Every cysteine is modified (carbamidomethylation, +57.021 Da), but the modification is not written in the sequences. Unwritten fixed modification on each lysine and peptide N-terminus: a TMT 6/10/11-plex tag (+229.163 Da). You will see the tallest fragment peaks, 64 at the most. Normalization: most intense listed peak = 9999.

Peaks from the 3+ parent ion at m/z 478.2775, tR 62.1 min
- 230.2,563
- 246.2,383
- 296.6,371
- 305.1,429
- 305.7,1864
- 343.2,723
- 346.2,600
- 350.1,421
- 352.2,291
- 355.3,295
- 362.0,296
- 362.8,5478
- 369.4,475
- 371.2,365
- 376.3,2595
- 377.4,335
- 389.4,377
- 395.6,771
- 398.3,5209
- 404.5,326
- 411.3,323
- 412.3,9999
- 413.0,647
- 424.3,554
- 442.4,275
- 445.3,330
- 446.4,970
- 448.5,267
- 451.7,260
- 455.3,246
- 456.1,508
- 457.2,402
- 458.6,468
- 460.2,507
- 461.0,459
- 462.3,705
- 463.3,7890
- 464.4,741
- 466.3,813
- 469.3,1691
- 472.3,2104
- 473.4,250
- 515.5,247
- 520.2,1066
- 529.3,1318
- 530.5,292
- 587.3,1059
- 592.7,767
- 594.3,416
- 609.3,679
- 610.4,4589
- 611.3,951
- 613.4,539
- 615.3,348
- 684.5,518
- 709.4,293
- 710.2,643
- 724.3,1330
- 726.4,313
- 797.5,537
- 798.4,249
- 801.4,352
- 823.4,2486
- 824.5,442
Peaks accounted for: 376.3 = y1, 463.3 = y2, 610.4 = y3, 709.4 = y4, 355.3 = y4²⁺, 609.3 = b3, 724.3 = b4, 362.8 = b4²⁺, 823.4 = b5, 412.3 = b5²⁺, 529.3 = b7²⁺, 462.3 = b2-H2O, 520.2 = b7-H2O²⁺, 472.3 = prec-H2O³⁺, 377.4 = y1 iso1, 464.4 = y2 iso1, 611.3 = y3 iso1
Peptide: HLEDVFSK
Posterior probability: 99%
Mods: only the fixed ones | Precursor error: -1.5 ppm | Backbone bonds with an ion: 5 of 7 | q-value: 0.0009 | Organism: Homo sapiens | Precursor neutral mass: 1431.811 Da | Order not shown by the fragments: H1-E3

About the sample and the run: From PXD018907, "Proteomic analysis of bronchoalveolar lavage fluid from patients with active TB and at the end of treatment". The sample is from Homo sapiens. Recorded for this sample: material: bronchoalveolar lavage fluid supernatant; mixed groups: active TB pretreatment and end of treatment in one TMT set; extract: albumin and IgG depleted, C18 StageTip fractionated peptides; fraction: fraction 5. Digest: trypsin. Fragment spectra were generated by CID and measured on Orbitrap Fusion Lumos. Low-resolution MS/MS; allow 0.5 m/z on fragment masses.